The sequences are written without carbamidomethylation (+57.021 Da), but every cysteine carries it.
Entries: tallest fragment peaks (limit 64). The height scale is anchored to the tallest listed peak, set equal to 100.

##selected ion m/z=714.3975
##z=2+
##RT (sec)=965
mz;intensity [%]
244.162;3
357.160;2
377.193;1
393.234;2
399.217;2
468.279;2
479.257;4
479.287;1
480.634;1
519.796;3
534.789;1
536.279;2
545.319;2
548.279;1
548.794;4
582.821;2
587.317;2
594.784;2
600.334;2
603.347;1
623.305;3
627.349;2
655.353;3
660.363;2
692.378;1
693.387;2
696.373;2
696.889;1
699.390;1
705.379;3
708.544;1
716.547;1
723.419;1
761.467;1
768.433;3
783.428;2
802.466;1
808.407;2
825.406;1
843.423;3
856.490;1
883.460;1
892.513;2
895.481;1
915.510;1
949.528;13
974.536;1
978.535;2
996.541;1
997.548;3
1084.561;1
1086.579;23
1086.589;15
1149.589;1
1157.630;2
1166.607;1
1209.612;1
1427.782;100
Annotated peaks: 244.162 (y2+) | 545.319 (y5+) | 692.378 (y6+) | 892.513 (y8+) | 949.528 (y9+) | 1086.589 (y10+) | 600.334 (y11++) | 479.257 (b4+) | 536.279 (b5+) | 623.305 (b6+) | 883.460 (b8+) | 996.541 (b9+) | 534.789 (y10-H2O++) | 978.535 (b9-H2O+) | 1166.607 (b11-H2O+) | 705.379 (p-H2O++) | 1427.782 (p+) | 399.217 (int(LSTP))
Ranking:
#1 DLLHGSLFLSTPK, 99%
Theoretical neutral mass: 1426.7820 Da
Precursor error: -1.1 ppm
Bond coverage: 9 of 12
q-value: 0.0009
Source protein: L-lactate dehydrogenase C chain (Ldhc, P00342)
Organism: Mus musculus
Peptide ends: one end was not made by the enzyme
Order taken from the database: D1-L2, S10-T11, P12-K13

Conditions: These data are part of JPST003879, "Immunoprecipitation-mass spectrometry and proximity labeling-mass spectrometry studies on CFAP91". organism=Mus musculus. Sample conditions: method: nanoLC-MS/MS, timsTOF Pro. enzyme=trypsin.